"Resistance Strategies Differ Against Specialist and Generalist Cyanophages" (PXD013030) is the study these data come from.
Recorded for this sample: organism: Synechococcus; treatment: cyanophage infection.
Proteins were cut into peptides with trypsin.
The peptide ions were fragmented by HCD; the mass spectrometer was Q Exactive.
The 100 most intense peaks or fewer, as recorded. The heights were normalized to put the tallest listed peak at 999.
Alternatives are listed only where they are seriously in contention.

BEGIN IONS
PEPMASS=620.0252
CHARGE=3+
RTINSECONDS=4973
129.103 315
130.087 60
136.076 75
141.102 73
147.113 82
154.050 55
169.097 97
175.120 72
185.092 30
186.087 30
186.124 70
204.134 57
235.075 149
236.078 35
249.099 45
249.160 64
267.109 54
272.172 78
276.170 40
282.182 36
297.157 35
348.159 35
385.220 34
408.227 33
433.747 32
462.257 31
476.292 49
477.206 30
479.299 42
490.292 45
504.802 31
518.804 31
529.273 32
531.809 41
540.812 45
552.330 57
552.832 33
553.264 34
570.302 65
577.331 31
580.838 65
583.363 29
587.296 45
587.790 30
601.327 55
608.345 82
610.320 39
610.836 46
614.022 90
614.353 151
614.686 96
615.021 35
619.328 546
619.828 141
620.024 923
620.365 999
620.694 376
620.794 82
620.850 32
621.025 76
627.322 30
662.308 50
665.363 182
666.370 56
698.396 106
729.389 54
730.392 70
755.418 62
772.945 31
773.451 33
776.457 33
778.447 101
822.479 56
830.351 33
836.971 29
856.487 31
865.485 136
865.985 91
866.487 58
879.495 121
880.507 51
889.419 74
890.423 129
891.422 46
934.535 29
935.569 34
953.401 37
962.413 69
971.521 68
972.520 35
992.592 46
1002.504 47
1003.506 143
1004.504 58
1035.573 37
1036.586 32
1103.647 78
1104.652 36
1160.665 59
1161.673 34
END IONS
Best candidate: KGQAGQKPALTIGEFK[Carbamidomethyl]K (moderate)
Peak labels: y1+ = 147.11; y3+ = 479.30; y4+ = 608.35; y5+ = 665.36; y6+ = 778.45; y7+ = 879.50; y8+ = 992.59; y10+ = 1160.67; y10++ = 580.84; y14++ = 772.95; y15++ = 836.97; y16++ = 865.49; b2+ = 186.12; b4+ = 385.22; b6+ = 570.30; b7+ = 698.40; b9++ = 433.75; b10++ = 490.29; b11++ = 540.81; b16++ = 856.49; y1-H2O+ = 129.10; y1-NH3+ = 130.09; b2-NH3+ = 169.10; b3-NH3+ = 297.16; b11-H2O++ = 531.81; b15-NH3++ = 755.42; p-H2O+++ = 614.02; p-NH3+++ = 614.35; p+++ = 620.02; PAL internal = 282.18; p-NH3+++ M+1 = 614.69; p-NH3+++ M+2 = 615.02; y5+ M+1 = 666.37; y14++ M+1 = 773.45; y16++ M+1 = 865.99; y16++ M+2 = 866.49; y10+ M+1 = 1161.67